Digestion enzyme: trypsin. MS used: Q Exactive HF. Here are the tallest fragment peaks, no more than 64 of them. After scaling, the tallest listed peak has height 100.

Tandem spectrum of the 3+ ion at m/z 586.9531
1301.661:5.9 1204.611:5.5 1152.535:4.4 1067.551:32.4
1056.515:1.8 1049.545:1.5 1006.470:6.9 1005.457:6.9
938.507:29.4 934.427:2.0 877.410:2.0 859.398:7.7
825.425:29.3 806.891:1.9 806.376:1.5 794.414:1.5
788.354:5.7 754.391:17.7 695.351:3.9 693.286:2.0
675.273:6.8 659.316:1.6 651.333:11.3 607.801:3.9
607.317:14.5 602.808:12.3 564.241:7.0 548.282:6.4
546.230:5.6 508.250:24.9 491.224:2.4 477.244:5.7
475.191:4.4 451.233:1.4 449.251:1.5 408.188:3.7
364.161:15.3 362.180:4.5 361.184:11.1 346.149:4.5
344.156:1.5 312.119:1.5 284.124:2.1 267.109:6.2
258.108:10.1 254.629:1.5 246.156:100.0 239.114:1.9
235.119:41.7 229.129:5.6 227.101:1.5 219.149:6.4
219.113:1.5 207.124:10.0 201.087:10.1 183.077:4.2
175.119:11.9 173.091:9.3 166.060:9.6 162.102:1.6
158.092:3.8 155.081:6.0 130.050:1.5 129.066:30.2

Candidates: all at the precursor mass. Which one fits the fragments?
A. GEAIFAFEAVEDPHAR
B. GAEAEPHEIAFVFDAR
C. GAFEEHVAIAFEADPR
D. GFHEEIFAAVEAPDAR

Candidate B. Compare the matched b and y ions: 3 for A, 19 for B, 2 for C and 3 for D.

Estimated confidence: 99%
Ions assigned:
- 246.156: y2
- 235.119: int. PH
- 1067.551: y9
- 129.066: b2
- 938.507: y8
- 825.425: y7
- 508.250: y4
- 754.391: y6
- 364.161: int. EPH
- 607.317: y5
- 602.808: y10++
- 175.119: y1
- 651.333: y11++
- 361.184: y3
- 258.108: b3
- 201.087: int. AE
- 207.124: int. PH-CO
- 173.091: int. AE-CO
- 1006.470: b10 isotope
- 1005.457: b10
- 548.282: int. PHEIA
- 267.109: int. HE
- 1301.661: y11
- 477.244: int. PHEI
- 229.129: y2-NH3
- 1204.611: y10
- 346.149: int. EPH-H2O
- 1152.535: b11
- 183.077: int. AE-H2O
- 695.351: int. PHEIAF
- 158.092: y1-NH3
- 491.224: y4-NH3
- 934.427: b9
- 806.891: y14-H2O++
- 239.114: int. HE-CO
- 227.101: int. EP
- 1049.545: y9-H2O
- 344.156: y3-NH3
- 219.113: int. AF
- 254.629: y4++
- 451.233: int. HEIA